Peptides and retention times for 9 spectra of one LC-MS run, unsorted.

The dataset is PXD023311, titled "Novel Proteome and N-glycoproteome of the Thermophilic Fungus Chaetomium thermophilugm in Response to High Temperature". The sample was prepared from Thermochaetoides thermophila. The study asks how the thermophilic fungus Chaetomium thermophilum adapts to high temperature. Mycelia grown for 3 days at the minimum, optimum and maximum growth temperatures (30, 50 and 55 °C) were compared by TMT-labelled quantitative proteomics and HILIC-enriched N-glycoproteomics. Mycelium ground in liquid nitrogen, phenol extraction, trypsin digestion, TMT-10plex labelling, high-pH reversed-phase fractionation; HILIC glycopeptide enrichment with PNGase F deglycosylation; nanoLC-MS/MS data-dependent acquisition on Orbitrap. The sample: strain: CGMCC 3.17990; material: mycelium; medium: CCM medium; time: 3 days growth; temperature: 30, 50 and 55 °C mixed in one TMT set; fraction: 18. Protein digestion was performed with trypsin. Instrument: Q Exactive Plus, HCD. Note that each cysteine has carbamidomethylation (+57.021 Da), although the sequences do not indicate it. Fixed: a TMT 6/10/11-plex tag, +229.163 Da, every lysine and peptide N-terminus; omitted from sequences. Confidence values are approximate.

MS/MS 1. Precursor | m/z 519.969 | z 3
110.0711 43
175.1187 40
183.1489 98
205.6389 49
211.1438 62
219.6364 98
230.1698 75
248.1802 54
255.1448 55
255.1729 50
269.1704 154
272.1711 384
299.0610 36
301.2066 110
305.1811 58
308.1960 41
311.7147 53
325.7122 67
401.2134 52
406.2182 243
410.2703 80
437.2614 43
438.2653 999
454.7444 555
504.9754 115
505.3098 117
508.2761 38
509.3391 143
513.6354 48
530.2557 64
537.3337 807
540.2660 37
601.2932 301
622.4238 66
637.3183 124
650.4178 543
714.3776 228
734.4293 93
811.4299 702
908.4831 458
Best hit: AHVLPPLAEEPR [very strong]
Fragment assignments: 175.1187 is y1; 272.1711 is y2; 401.2134 is y3; 530.2557 is y4; 601.2932 is y5; 714.3776 is y6; 811.4299 is y7; 406.2182 is y7²⁺; 908.4831 is y8; 454.7444 is y8²⁺; 301.2066 is b1; 438.2653 is b2; 219.6364 is b2²⁺; 537.3337 is b3; 269.1704 is b3²⁺; 650.4178 is b4; 325.7122 is b4²⁺; 255.1448 is y2-NH3; 410.2703 is a2; 509.3391 is a3; 622.4238 is a4; 183.1489 is LP-CO internal; 211.1438 is LP internal; 308.1960 is LPP internal; 508.2761 is PPLAE internal; 540.2660 is PLAEE internal; 637.3183 is PPLAEE internal; 110.0711 is imm(H); 230.1698 is tag ion
tR = 17.1 min

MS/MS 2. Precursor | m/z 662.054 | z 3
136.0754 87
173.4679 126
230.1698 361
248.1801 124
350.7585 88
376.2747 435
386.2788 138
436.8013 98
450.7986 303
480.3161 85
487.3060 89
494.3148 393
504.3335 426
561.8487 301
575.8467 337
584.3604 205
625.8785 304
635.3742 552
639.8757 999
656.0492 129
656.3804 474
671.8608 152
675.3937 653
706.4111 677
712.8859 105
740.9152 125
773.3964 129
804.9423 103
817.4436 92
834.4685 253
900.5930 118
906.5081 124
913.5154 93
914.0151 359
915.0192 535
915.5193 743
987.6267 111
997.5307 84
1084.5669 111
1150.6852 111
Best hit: KLAESYQAMQK [very strong]
Fragment assignments: 376.2747 is y1; 504.3335 is y2; 635.3742 is y3; 706.4111 is y4; 834.4685 is y5; 997.5307 is y6; 1084.5669 is y7; 350.7585 is b2²⁺; 386.2788 is b3²⁺; 900.5930 is b4; 450.7986 is b4²⁺; 987.6267 is b5; 494.3148 is b5²⁺; 1150.6852 is b6; 575.8467 is b6²⁺; 639.8757 is b7²⁺; 675.3937 is b8²⁺; 740.9152 is b9²⁺; 804.9423 is b10²⁺; 487.3060 is y2-NH3; 817.4436 is y5-NH3; 656.0492 is precursor-H2O³⁺; 656.3804 is precursor-NH3³⁺; 136.0754 is imm(Y); 230.1698 is tag ion
tR = 17.4 min

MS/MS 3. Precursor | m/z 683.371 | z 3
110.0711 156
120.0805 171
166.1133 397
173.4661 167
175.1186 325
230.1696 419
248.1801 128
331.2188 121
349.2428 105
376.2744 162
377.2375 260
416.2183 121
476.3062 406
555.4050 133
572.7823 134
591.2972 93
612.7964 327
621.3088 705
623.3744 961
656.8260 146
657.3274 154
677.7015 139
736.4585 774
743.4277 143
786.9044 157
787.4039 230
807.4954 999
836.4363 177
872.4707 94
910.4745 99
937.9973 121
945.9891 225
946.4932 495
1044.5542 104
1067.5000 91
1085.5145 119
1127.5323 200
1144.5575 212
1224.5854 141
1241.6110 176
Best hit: FVFIAPPSEEELERR [very strong]
Fragment assignments: 175.1186 is y1; 331.2188 is y2; 166.1133 is y2²⁺; 416.2183 is y6²⁺; 1144.5575 is y9; 572.7823 is y9²⁺; 1241.6110 is y10; 621.3088 is y10²⁺; 656.8260 is y11²⁺; 786.9044 is y13²⁺; 836.4363 is y14²⁺; 377.2375 is b1; 476.3062 is b2; 623.3744 is b3; 736.4585 is b4; 807.4954 is b5; 1127.5323 is y9-NH3; 1224.5854 is y10-NH3; 612.7964 is y10-NH3²⁺; 349.2428 is a1; 677.7015 is precursor-NH3³⁺; 120.0805 is imm(F); 230.1696 is tag ion; 657.3274 is y11²⁺ iso1; 787.4039 is y13²⁺ iso1
tR = 27.6 min

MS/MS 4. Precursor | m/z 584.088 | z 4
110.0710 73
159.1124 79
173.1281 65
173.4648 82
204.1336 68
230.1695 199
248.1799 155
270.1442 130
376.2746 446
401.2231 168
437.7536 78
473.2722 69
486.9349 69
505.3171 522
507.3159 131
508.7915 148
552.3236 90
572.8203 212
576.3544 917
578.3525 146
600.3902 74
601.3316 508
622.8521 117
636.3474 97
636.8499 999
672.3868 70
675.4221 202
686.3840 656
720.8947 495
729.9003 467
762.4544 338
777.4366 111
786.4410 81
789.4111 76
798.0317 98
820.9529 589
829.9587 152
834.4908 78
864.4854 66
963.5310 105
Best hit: DGKDAAQGAVSLSVAEK [very strong]
Fragment assignments: 376.2746 is y1; 505.3171 is y2; 576.3544 is y3; 675.4221 is y4; 762.4544 is y5; 437.7536 is b4²⁺; 473.2722 is b5²⁺; 508.7915 is b6²⁺; 572.8203 is b7²⁺; 601.3316 is b8²⁺; 636.8499 is b9²⁺; 686.3840 is b10²⁺; 729.9003 is b11²⁺; 786.4410 is b12²⁺; 829.9587 is b13²⁺; 720.8947 is b11-H2O²⁺; 777.4366 is b12-H2O²⁺; 820.9529 is b13-H2O²⁺; 230.1695 is tag ion
tR = 18.4 min

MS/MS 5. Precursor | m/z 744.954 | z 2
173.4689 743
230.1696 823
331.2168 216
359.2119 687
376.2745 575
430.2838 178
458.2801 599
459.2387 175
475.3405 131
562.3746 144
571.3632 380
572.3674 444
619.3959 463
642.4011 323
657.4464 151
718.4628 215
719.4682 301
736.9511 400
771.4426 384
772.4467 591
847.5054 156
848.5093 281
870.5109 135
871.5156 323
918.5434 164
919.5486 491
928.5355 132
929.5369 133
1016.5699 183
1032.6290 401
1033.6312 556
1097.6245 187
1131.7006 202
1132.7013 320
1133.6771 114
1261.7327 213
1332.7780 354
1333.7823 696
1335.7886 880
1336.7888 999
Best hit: EVLAEVGSVK [very strong]
Fragment assignments: 376.2745 is y1; 475.3405 is y2; 562.3746 is y3; 619.3959 is y4; 718.4628 is y5; 847.5054 is y6; 918.5434 is y7; 359.2119 is b1; 458.2801 is b2; 571.3632 is b3; 642.4011 is b4; 771.4426 is b5; 870.5109 is b6; 331.2168 is a1; 430.2838 is a2; 230.1696 is tag ion
tR = 23.1 min

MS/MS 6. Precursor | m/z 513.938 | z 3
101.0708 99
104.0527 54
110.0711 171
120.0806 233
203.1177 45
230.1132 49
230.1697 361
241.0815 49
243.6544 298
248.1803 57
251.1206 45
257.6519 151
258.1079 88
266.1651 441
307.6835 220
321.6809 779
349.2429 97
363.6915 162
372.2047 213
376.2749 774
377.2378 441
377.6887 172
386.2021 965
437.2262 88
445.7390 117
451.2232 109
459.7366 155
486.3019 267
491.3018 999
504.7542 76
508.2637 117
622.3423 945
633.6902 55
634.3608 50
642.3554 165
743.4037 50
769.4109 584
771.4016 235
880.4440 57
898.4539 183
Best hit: FHQEFMDK [very strong]
Fragment assignments: 376.2749 is y1; 491.3018 is y2; 622.3423 is y3; 769.4109 is y4; 898.4539 is y5; 377.2378 is b1; 257.6519 is b2²⁺; 642.3554 is b3; 321.6809 is b3²⁺; 771.4016 is b4; 386.2021 is b4²⁺; 459.7366 is b5²⁺; 880.4440 is y5-H2O; 504.7542 is y6-H2O²⁺; 377.6887 is b4-NH3²⁺; 451.2232 is b5-NH3²⁺; 349.2429 is a1; 486.3019 is a2; 743.4037 is a4; 508.2637 is precursor-NH3³⁺; 230.1132 is QE-CO internal; 258.1079 is QE internal; 101.0708 is imm(Q); 104.0527 is imm(M); 110.0711 is imm(H); 120.0806 is imm(F); 230.1697 is tag ion
tR = 18.2 min

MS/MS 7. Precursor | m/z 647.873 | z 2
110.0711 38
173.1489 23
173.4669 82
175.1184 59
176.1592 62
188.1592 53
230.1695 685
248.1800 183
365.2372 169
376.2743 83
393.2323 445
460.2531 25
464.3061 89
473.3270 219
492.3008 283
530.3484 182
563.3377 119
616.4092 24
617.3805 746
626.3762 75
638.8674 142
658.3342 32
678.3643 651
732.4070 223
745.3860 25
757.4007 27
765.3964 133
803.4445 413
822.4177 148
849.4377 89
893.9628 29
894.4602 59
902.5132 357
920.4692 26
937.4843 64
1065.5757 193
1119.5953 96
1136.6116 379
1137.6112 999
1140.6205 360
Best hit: YVADSGPK [very strong]
Fragment assignments: 376.2743 is y1; 473.3270 is y2; 530.3484 is y3; 617.3805 is y4; 732.4070 is y5; 803.4445 is y6; 902.5132 is y7; 393.2323 is b1; 492.3008 is b2; 563.3377 is b3; 678.3643 is b4; 765.3964 is b5; 822.4177 is b6; 365.2372 is a1; 464.3061 is a2; 638.8674 is precursor-H2O²⁺; 230.1695 is tag ion
tR = 13.3 min

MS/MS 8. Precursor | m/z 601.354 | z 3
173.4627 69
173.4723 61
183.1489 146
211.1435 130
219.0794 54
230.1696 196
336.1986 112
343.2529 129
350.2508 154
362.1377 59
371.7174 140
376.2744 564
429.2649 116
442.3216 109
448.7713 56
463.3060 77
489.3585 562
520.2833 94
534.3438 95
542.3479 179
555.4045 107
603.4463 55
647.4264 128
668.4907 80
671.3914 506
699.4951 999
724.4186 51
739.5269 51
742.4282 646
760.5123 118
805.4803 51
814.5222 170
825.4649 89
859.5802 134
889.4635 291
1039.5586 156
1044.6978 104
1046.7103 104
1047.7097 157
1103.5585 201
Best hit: AQLEAM[Oxidation]VDPLIK [very strong]
Fragment assignments: 376.2744 is y1; 489.3585 is y2; 699.4951 is y4; 350.2508 is y4²⁺; 814.5222 is y5; 429.2649 is b2; 542.3479 is b3; 671.3914 is b4; 742.4282 is b5; 889.4635 is b6; 1103.5585 is b8; 724.4186 is b5-H2O; 825.4649 is b6-CH4SO; 1039.5586 is b8-CH4SO; 183.1489 is PL-CO internal; 211.1435 is PL internal; 219.0794 is AM[Oxidation] internal; 362.1377 is M[Oxidation]VD internal; 230.1696 is tag ion
Apparently also in the isolation window: LVILASK (2+, m/z 601.42): 442.3216 is b2; 463.3060 is y2; 534.3438 is y3; 555.4045 is b3; 647.4264 is y4; 668.4907 is b4; 739.5269 is b5; 760.5123 is y5; 859.5802 is y6
tR = 26.1 min

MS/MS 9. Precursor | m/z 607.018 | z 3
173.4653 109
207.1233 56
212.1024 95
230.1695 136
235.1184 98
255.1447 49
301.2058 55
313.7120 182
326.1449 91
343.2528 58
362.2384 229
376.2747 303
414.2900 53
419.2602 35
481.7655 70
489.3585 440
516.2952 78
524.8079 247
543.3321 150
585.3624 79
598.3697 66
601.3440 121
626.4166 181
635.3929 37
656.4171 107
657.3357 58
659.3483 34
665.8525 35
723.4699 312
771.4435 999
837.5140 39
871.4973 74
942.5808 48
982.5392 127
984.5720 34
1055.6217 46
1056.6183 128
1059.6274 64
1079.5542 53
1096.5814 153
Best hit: ALELDPNNPHIK [very strong]
Fragment assignments: 376.2747 is y1; 489.3585 is y2; 626.4166 is y3; 313.7120 is y3²⁺; 723.4699 is y4; 362.2384 is y4²⁺; 837.5140 is y5; 419.2602 is y5²⁺; 524.8079 is y7²⁺; 301.2058 is b1; 414.2900 is b2; 543.3321 is b3; 656.4171 is b4; 771.4435 is b5; 982.5392 is b7; 1096.5814 is b8; 665.8525 is b10²⁺; 516.2952 is y7-NH3²⁺; 1079.5542 is b8-NH3; 657.3357 is b10-NH3²⁺; 601.3440 is precursor-NH3³⁺; 207.1233 is PH-CO internal; 212.1024 is PN internal; 235.1184 is PH internal; 326.1449 is PNN internal; 230.1695 is tag ion
tR = 19.2 min